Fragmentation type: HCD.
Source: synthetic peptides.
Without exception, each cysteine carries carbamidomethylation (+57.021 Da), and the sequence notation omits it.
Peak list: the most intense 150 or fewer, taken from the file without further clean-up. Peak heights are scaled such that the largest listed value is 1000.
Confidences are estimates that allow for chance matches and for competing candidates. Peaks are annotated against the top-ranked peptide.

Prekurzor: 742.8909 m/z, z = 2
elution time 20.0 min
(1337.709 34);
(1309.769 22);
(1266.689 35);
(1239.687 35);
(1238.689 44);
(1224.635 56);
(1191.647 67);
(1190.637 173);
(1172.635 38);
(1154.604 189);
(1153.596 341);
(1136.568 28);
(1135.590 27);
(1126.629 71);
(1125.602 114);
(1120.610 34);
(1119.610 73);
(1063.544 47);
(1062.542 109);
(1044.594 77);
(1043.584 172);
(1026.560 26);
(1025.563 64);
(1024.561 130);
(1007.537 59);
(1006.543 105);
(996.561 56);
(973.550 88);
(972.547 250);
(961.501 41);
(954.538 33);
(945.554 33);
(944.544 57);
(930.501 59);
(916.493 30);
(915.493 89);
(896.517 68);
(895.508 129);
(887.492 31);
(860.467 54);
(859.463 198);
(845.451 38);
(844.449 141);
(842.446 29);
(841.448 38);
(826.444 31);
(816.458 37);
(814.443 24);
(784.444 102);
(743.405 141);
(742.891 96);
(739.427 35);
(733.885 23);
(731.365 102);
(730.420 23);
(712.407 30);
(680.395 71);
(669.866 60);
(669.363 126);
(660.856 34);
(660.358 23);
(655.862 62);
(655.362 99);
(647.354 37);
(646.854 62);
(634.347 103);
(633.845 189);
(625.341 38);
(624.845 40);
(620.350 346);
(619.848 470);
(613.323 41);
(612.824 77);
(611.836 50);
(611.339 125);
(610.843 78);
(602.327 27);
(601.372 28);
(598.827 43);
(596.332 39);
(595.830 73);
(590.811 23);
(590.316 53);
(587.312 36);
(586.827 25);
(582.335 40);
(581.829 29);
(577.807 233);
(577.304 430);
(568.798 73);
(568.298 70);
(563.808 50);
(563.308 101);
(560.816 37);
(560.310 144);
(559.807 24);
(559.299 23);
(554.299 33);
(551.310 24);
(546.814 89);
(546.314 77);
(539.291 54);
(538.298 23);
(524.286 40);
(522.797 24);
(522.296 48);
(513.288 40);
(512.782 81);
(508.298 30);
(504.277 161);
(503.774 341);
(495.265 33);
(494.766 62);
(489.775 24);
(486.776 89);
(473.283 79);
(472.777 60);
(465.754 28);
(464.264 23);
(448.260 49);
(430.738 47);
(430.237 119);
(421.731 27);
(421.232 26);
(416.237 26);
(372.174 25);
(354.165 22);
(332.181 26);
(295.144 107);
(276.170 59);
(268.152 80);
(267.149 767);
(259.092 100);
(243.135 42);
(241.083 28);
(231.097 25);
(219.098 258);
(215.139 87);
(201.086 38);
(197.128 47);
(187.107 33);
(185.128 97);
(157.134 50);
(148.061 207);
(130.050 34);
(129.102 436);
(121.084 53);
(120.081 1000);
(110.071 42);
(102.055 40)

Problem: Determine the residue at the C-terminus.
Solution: Glutamate (E)

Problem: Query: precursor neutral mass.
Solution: 1483.767 Da [(m/z − 1.00728) × 2].

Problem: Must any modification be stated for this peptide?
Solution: No.

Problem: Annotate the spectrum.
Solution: 148.061 y1 +E; 219.098 y2 +A; 332.181 y3 +I; 961.501 y8; 1062.542 y9 +T; 1190.637 y10 +K; 295.144 b2 +FF; 524.286 b4 +KT; 680.395 b5 +R; 895.508 b7 +SK; 448.260 b7++; 1024.561 b8 +E; 512.782 b8++; 1153.596 b9 +E; 577.304 b9++; 1266.689 b10 +I; 633.845 b10++; 1337.709 b11 +A; 669.363 b11++; 130.050 y1-H2O; 201.086 y2-H2O; 1172.635 y10-H2O; 587.312 y10-NH3++; 1006.543 b8-H2O; 503.774 b8-H2O++; 1135.590 b9-H2O; 1136.568 b9-NH3; 568.298 b9-H2O++; 624.845 b10-H2O++; 660.358 b11-H2O++; 660.856 b11-NH3++; 267.149 a2; 996.561 a8; 1125.602 a9; 1238.689 a10; 733.885 precursor-H2O++; 742.891 precursor++; 157.134 int. IA-CO; 185.128 int. IA; 215.139 int. EI-CO; 231.097 int. EE-CO; 241.083 int. EE-H2O; 243.135 int. EI; 259.092 int. EE; 276.170 int. FK; 354.165 int. EEI-H2O; 372.174 int. EEI; 473.283 int. KTRS; 102.055 imm E; 120.081 imm F; 121.084 imm F isotope; 268.152 a2 isotope; 504.277 b8-H2O++ isotope; 513.288 b8++ isotope; 568.798 b9-H2O++ isotope; 577.807 b9++ isotope; 634.347 b10++ isotope; 669.866 b11++ isotope; 896.517 b7 isotope; 1025.563 b8 isotope; 1026.560 b8 2nd isotope; 1063.544 y9 isotope; 1154.604 b9 isotope; 1191.647 y10 isotope; 1239.687 a10 isotope

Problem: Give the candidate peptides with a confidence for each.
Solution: FFKTRSKEEIAE
Confidence: 99%
Runners-up: none